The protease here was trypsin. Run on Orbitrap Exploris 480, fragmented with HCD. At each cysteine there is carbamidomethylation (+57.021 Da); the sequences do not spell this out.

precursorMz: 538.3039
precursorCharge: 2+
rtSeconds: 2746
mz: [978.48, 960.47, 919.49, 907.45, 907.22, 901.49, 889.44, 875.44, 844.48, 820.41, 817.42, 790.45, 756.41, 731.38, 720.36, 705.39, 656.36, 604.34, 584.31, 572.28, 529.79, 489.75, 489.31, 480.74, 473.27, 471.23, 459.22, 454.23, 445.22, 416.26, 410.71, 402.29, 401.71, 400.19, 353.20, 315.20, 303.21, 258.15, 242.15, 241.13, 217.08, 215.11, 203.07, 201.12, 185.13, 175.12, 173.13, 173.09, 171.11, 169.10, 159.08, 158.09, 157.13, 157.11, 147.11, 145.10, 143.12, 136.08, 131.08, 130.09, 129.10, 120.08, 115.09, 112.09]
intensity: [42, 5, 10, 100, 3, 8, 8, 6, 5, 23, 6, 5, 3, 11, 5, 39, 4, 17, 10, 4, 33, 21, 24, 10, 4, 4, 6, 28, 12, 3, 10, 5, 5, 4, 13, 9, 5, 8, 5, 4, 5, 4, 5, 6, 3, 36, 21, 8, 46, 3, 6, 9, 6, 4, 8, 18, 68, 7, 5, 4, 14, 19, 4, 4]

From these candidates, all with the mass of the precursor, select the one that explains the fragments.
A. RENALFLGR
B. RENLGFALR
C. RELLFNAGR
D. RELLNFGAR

A: RENALFLGR.

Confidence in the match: 99%
Peak assignments:
- 112.09: imm R-17
- 120.08: imm F
- 157.11: y1-18
- 158.09: y1-17
- 175.12: y1
- 215.11: y2-17
- 400.19: b3
- 471.23: b4
- 529.79: precursor-17^2
- 584.31: b5
- 731.38: b6
- 790.45: y7
- 901.49: b8
- 919.49: y8
Probably co-isolated: TAAGRDPVSPWGTPAK/3 at m/z 537.61, with y1 147.11, b2 173.09, y3 315.20, y5 473.27, b6 572.28, y7 756.41